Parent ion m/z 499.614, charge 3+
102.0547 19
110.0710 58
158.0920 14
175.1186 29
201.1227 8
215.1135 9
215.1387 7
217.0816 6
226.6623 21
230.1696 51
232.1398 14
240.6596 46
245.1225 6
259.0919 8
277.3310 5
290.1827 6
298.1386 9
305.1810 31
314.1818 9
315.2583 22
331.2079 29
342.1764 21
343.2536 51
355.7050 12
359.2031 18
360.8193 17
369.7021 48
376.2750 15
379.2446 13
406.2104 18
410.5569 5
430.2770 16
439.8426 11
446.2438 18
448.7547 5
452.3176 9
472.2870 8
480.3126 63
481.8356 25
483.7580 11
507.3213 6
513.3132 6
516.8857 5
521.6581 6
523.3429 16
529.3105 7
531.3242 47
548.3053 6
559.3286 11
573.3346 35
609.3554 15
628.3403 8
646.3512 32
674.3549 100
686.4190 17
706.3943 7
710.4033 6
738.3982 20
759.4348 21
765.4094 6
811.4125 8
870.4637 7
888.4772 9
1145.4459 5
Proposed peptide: [+229.1629]-IHEELDTVVGR - 0.99
Modifications: a TMT 6/10/11-plex tag on the N-terminus
Matched intensity: 60%
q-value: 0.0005
Taxon: Mus musculus
Stretches of unproven order: none
Peak assignments:
102.0547 19 imm. E
110.0710 58 imm. H
158.0920 14 y_1-NH3
175.1186 29 y_1
201.1227 8 TV internal
215.1135 9 y_2-NH3
215.1387 7 ?
217.0816 6 DT internal
226.6623 21 ?
230.1696 51 whole tag
232.1398 14 y_2
240.6596 46 b_2^2+
245.1225 6 ?
259.0919 8 EE internal
277.3310 5 ?
290.1827 6 ?
298.1386 9 ?
305.1810 31 b_3^2+
314.1818 9 y_3-NH3
315.2583 22 a_1
331.2079 29 y_3
342.1764 21 ?
343.2536 51 b_1
355.7050 12 ?
359.2031 18 ?
360.8193 17 ?
369.7021 48 b_4^2+
376.2750 15 ?
379.2446 13 ?
406.2104 18 ?
410.5569 5 ?
430.2770 16 y_4
439.8426 11 ?
446.2438 18 ?
448.7547 5 ?
452.3176 9 a_2
472.2870 8 ?
480.3126 63 b_2
481.8356 25 ?
483.7580 11 b_6^2+
507.3213 6 ?
513.3132 6 y_5-H2O
516.8857 5 ?
521.6581 6 ?
523.3429 16 ?
529.3105 7 ?
531.3242 47 y_5
548.3053 6 ?
559.3286 11 ?
573.3346 35 ?
609.3554 15 b_3
628.3403 8 y_6-H2O
646.3512 32 y_6
674.3549 100 ?
686.4190 17 ?
706.3943 7 ?
710.4033 6 a_4
738.3982 20 b_4
759.4348 21 y_7
765.4094 6 ?
811.4125 8 ?
870.4637 7 y_8-H2O
888.4772 9 y_8
1145.4459 5 ?

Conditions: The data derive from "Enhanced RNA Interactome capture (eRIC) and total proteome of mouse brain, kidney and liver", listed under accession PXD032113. The sample analysed here came from Mus musculus. Ex vivo enhanced RNA interactome capture (eRIC) was used to define the RNA-bound proteomes of mouse brain, kidney and liver, comparing UV-crosslinked organ cryosections with non-crosslinked controls and with the total proteome input. Recorded for this sample: strain: C57BL/6J; genotype: wild type. Digestion enzyme: trypsin. Instrument for these spectra: Orbitrap Fusion Lumos.